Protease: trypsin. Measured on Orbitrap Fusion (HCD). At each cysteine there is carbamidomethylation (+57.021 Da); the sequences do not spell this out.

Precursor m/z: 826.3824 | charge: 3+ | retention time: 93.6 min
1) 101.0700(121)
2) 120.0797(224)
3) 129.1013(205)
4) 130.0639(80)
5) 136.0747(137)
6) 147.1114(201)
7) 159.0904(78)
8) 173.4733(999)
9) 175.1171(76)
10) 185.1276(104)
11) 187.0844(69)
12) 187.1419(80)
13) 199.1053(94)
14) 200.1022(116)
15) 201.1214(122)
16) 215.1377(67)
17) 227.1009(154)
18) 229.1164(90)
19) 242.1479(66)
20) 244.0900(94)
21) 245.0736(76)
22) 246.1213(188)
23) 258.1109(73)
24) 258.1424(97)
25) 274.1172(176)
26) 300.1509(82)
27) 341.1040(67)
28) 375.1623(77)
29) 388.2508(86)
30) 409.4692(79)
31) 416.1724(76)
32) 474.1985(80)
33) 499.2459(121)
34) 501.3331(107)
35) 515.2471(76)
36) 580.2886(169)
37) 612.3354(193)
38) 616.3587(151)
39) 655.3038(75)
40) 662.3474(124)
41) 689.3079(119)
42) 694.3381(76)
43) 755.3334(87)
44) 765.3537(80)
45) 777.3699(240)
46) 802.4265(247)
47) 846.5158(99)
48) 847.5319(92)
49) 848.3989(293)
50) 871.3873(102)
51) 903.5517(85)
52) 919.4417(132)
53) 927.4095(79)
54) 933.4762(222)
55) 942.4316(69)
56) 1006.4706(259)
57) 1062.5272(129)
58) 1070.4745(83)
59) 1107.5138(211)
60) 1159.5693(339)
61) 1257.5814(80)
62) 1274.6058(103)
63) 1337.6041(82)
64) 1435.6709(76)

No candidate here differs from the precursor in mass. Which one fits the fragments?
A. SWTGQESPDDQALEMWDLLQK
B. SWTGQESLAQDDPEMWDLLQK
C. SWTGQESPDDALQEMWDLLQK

Chosen: B (SWTGQESLAQDDPEMWDLLQK).

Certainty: 0.99
Fragment matches:
immonium Q	101.0700
y1-H2O	129.1013
y1	147.1114
immonium W	159.0904
a2	246.1213
y2-NH3	258.1424
b2	274.1172
b3	375.1623
y3	388.2508
int TGQE	416.1724
y4	501.3331
y9++	580.2886
y5	616.3587
b8-H2O	871.3873
y7	933.4762
y8	1062.5272
b10-H2O	1070.4745
y9	1159.5693
y10	1274.6058
Probable co-eluting peptide: ALDAGALLGCSIDITSAADSEAVTR (3+), giving y1 175.1171, b2 185.1276, b3 300.1509, b6 499.2459, y7 777.3699, y8 848.3989, y9 919.4417, y10 1006.4706, y11 1107.5138